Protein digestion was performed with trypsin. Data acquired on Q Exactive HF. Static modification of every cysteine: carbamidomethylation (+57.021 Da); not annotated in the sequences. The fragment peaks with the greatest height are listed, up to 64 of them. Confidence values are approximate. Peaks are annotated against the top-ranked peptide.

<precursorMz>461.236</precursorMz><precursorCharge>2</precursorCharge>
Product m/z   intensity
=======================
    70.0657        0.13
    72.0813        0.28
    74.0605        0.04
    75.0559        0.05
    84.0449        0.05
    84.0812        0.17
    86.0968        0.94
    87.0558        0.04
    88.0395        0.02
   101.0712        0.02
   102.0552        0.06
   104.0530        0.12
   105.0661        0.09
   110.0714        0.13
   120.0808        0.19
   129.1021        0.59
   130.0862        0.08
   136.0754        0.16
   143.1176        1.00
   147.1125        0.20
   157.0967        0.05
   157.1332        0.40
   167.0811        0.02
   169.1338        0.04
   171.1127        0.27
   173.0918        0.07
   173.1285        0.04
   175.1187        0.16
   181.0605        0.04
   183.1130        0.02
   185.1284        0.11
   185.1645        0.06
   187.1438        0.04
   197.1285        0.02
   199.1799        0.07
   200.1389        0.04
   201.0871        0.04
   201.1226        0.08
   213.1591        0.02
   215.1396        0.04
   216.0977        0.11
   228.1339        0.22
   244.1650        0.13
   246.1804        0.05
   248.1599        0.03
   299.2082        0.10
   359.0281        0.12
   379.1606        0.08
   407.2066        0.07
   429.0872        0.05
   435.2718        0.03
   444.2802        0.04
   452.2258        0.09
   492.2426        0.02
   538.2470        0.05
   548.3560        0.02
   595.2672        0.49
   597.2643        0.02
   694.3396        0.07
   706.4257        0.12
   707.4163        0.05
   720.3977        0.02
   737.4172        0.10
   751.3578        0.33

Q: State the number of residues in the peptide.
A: It has 9 residues.

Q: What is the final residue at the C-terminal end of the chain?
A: R, that is, arginine.

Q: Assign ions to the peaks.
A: 72.0813 [imm V]; 74.0605 [imm T]; 86.0968 [imm L/I]; 104.0530 [imm M]; 129.1021 [int(GV-CO)]; 143.1176 [a2]; 157.0967 [int(GV)]; 171.1127 [b2]; 175.1187 [y1]; 200.1389 [a3]; 228.1339 [b3]; 407.2066 [y3]; 452.2258 [p-H2O(2+)]; 538.2470 [y4]; 595.2672 [y5]; 694.3396 [y6]; 751.3578 [y7]

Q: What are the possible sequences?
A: GIGVGMMTR (confidence 0.99)